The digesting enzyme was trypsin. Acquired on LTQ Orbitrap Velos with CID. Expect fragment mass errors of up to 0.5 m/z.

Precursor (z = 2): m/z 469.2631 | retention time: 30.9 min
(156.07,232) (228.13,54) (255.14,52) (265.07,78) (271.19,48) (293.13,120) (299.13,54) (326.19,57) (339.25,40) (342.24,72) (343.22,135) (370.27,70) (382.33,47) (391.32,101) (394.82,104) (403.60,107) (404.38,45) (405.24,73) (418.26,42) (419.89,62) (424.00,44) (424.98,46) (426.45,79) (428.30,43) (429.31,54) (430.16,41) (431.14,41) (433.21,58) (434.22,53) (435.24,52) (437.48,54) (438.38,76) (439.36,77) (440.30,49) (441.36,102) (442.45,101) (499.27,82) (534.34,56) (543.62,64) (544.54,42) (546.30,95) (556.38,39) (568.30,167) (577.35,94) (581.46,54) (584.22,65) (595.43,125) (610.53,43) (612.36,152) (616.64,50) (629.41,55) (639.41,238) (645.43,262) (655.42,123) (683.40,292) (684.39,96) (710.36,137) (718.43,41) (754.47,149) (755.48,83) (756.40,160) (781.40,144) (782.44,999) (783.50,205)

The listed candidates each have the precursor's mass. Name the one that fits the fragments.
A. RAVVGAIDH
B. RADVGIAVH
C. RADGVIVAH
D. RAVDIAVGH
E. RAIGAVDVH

B = RADVGIAVH. The b and y ion matches total 8 for A, 16 for B, 12 for C, 7 for D and 12 for E.

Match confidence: 99%
Annotation:
y1 156.07
y2 255.14
y4 439.36
y6 595.43
y7 710.36
y8 781.40
y8 2+ 391.32
b2 228.13
b3 343.22
b5 499.27
b6 612.36
b7 683.40
b8 782.44
y6-H2O 577.35
a7 655.42
a8 754.47
b7 isotope 684.39
b8 isotope 783.50